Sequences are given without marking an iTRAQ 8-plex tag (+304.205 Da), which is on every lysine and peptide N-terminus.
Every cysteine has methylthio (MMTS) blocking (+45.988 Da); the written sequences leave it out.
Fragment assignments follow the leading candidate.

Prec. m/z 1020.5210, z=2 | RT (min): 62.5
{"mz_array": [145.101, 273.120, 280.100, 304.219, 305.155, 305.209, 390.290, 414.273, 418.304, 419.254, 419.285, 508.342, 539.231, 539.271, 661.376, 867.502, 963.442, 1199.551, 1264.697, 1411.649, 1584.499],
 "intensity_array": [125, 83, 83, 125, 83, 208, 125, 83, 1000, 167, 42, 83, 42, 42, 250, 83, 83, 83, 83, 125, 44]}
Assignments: 305.155 y2-NH3, 418.304 b1, 661.376 y5, 1199.551 y9, 1411.649 y11
ID: IPNPDFFEDLEPFR [0.90]
Elemental formula: C89[13C]7H138N21[15N]O27
Precursor error: -1.6 ppm
Explained intensity: 51%
Bond coverage: 4 of 13
Protein match: Calnexin (CANX, P27824)
Protein's organism: Homo sapiens

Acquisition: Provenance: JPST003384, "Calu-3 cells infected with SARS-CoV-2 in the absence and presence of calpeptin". The sample analysed here came from Homo sapiens. Recorded for this sample: strain: Calu-3; material: cells. Proteins were subjected to digestion with trypsin. Spectra from TripleTOF 5600.